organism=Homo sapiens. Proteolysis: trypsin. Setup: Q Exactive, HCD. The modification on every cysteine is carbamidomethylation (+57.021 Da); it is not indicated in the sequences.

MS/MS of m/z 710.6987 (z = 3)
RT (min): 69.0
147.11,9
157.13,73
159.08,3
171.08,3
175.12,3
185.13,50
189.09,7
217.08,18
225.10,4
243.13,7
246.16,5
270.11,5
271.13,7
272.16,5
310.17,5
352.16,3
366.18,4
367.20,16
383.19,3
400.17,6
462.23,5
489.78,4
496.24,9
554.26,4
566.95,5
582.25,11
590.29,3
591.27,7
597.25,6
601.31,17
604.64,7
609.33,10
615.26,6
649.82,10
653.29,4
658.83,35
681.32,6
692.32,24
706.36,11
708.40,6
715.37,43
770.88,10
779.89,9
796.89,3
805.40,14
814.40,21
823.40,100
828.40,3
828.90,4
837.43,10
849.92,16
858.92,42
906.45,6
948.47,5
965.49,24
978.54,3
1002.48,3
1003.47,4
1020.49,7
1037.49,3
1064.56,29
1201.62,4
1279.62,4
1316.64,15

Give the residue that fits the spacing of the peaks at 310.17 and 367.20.
Gap: 57.03 | Match: glycine (G) | Residue mass: 57.02

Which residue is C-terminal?
Lysine, i.e. K.

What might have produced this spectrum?
1) SGRLASELDHVQEVLEGYK	very high

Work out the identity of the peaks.
y1 147.11
internal-LA-CO 157.13
internal-AS 159.08
internal-LA 185.13
internal-SE-CO 189.09
internal-SE 217.08
internal-EL 243.13
internal-LAS 272.16
y2 310.17
internal-DHV 352.16
internal-LDH 366.18
y3 367.20
y4 496.24
y10^2+ 601.31
y5 609.33
y11-H2O^2+ 649.82
y11^2+ 658.83
y12-H2O^2+ 706.36
y12^2+ 715.37
y13-H2O^2+ 770.88
y13^2+ 779.89
y14-H2O^2+ 814.40
y14^2+ 823.40
y7 837.43
y15-H2O^2+ 849.92
y15^2+ 858.92
y8-NH3 948.47
y8 965.49
y9 1064.56
y10 1201.62
y11 1316.64